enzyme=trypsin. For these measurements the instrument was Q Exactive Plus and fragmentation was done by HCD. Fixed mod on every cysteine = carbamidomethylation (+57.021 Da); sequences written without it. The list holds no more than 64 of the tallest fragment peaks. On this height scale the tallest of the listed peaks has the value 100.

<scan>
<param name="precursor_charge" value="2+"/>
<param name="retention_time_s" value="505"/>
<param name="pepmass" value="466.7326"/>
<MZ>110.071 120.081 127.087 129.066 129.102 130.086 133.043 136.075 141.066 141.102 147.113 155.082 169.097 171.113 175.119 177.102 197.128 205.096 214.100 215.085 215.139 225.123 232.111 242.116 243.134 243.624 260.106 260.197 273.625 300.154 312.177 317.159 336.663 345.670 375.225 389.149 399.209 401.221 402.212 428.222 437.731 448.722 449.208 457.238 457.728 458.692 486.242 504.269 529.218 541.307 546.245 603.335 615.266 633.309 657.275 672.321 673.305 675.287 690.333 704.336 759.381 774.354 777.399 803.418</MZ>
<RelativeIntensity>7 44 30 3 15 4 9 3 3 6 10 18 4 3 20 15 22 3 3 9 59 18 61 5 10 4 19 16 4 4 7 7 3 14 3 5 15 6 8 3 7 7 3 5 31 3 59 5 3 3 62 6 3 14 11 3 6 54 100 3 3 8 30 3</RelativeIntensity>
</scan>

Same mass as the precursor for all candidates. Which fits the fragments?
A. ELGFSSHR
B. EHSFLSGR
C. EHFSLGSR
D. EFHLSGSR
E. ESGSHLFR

Pick A, ELGFSSHR.

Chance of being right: 99%
Fragment matches: 175.119 -> y1; 312.177 -> y2; 399.209 -> y3; 486.242 -> y4; 243.624 -> y4^2; 633.309 -> y5; 317.159 -> y5^2; 690.333 -> y6; 345.670 -> y6^2; 803.418 -> y7; 402.212 -> y7^2; 243.134 -> b2; 300.154 -> b3; 672.321 -> y6-H2O; 673.305 -> y6-NH3; 336.663 -> y6-H2O^2; 225.123 -> b2-H2O; 215.139 -> a2; 457.728 -> precursor-H2O^2; 171.113 -> int. LG; 177.102 -> int. GF-CO; 205.096 -> int. GF; 110.071 -> imm(H); 120.081 -> imm(F)